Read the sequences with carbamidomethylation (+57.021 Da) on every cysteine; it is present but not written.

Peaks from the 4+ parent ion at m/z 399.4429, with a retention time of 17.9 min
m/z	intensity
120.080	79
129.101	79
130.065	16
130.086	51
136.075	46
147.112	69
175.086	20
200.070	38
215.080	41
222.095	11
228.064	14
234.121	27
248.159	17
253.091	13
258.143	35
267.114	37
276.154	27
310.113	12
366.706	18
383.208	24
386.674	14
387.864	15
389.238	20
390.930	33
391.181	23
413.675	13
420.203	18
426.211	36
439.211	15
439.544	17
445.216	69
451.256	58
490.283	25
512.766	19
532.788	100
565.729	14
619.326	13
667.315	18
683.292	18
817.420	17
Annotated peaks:
147.112 y(1)
276.154 y(2)
389.238 y(3)
490.283 y(4)
619.326 y(5)
512.766 y(8)++
387.864 y(9)+++
426.211 y(10)+++
667.315 y(11)++
445.216 y(11)+++
129.101 y(1)-H2O
130.086 y(1)-NH3
258.143 y(2)-H2O
130.065 y(2)-NH3++
234.121 a(2)
253.091 internal-DH
310.113 internal-GDH
120.080 Imm-F
136.075 Imm-Y
Top hit: NFGDHYNKETLEK (prob. 0.99)
PTMs: none | Elemental formula: C70H103N19O24 | Monoisotopic mass: 1593.7423 Da | Backbone bonds with an ion: 9 of 12 | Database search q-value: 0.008 | Order not shown by the fragments: N1-F2, Y6-K8

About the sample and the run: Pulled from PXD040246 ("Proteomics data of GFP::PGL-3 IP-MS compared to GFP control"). Sample origin: Caenorhabditis elegans. The enzyme used for digestion was trypsin. Measured on Orbitrap Exploris 480 (HCD).